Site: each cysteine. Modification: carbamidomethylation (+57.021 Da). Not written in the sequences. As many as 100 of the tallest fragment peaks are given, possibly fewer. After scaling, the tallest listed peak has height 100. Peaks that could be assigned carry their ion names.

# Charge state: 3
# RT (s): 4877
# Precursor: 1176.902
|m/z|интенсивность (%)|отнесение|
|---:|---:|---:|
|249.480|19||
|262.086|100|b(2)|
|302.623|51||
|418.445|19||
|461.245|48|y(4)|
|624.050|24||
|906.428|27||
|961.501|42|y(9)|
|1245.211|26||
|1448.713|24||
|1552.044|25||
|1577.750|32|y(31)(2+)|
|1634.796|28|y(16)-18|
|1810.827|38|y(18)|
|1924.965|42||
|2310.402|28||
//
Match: NM(ox)ITGTSQADCAILIIASGTGEFEAGISKDGQTR [about even]

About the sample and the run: Origin (species): Aspergillus brasiliensis CBS 101740. Sample conditions: strain: CBS 101740; material: conidia; treatment: pulsed light; dose: 1.24 J/cm2. Digestion enzyme: trypsin. The instrument used was Q Exactive HF.